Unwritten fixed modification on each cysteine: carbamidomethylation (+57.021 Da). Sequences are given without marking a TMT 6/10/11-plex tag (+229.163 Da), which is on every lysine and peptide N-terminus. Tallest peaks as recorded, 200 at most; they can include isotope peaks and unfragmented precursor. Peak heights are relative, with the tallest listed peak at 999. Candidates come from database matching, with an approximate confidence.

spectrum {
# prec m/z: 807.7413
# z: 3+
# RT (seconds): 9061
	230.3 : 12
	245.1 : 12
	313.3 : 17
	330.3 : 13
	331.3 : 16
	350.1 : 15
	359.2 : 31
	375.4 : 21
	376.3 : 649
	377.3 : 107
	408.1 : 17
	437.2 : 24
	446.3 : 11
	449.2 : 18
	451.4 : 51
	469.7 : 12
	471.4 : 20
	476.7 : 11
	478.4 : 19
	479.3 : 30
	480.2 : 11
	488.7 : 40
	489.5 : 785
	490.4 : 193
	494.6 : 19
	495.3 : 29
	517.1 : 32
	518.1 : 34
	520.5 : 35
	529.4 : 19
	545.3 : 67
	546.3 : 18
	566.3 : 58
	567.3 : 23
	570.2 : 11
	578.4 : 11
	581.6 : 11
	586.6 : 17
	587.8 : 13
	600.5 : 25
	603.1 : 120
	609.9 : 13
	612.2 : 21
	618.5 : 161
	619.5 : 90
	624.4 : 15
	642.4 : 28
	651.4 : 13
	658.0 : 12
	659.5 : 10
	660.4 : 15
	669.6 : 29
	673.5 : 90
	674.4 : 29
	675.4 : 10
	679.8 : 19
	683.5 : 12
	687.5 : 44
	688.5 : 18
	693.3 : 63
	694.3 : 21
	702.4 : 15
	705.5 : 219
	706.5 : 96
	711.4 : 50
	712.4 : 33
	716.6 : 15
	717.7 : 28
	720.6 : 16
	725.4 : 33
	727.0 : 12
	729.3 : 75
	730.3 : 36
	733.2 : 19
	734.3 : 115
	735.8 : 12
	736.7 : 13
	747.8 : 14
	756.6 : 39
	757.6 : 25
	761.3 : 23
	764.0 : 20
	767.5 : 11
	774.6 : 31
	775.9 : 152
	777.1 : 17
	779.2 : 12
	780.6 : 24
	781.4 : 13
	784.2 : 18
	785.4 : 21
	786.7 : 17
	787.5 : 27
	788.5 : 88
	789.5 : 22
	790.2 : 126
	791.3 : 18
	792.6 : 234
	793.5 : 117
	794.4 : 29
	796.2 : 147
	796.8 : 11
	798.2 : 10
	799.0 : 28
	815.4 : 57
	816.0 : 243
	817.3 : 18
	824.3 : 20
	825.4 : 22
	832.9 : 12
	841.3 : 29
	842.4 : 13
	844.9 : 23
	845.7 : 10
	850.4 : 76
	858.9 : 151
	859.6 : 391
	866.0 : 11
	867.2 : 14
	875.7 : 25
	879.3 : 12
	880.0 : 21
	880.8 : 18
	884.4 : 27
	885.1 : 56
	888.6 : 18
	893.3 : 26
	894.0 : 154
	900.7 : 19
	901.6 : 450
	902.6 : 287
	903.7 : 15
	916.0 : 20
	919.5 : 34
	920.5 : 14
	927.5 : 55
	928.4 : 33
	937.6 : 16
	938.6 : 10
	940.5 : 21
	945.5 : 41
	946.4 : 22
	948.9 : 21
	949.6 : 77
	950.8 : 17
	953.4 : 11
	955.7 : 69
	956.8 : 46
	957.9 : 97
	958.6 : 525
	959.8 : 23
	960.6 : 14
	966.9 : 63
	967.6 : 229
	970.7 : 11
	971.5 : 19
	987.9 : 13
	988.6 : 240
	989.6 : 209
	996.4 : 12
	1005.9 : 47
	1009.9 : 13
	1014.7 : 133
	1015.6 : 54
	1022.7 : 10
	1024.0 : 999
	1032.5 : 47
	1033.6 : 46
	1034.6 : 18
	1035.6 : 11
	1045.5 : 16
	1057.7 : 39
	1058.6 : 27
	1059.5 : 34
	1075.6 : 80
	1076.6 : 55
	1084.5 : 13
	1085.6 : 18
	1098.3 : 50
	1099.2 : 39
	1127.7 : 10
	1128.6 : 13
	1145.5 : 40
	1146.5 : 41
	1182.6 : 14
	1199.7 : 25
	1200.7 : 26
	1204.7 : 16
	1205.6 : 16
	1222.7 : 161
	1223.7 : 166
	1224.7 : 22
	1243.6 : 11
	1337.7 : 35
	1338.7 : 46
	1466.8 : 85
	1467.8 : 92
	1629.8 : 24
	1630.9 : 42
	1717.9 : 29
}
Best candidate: ESVQDLSSFDEYSSELK - 99%
Error: +0.8 ppm
Share of listed intensity explained: 40%
Backbone bonds with an ion: 13 of 16
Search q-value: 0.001
Taxon: Homo sapiens
Precursor neutral mass: 2420.202 Da
Ions assigned: 376.3 [y1] | 489.5 [y2] | 618.5 [y3] | 705.5 [y4] | 792.6 [y5] | 955.7 [y6] | 1199.7 [y8] | 545.3 [b3] | 673.5 [b4] | 788.5 [b5] | 901.6 [b6] | 1075.6 [b8] | 1222.7 [b9] | 1337.7 [b10] | 1466.8 [b11] | 734.3 [b11++] | 1629.8 [b12] | 858.9 [b13++] | 687.5 [y4-H2O] | 774.6 [y5-H2O] | 603.1 [b9-H2O++] | 957.9 [b15-H2O++] | 1014.7 [b16-H2O++] | 988.6 [b7 or y15++] | 377.3 [y1 isotope] | 490.4 [y2 isotope] | 546.3 [b3 isotope] | 674.4 [b4 isotope] | 688.5 [y4-H2O isotope] | 706.5 [y4 isotope] | 789.5 [b5 isotope] | 793.5 [y5 isotope] | 956.8 [y6 isotope] | 1076.6 [b8 isotope] | 1467.8 [b11 isotope]

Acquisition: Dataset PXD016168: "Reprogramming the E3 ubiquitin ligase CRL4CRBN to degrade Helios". The biological source of the sample is Homo sapiens. Proteolytic enzyme: trypsin. MS instrument: Orbitrap Fusion Lumos | fragmentation: CID. Expect fragment mass errors of up to 0.5 m/z.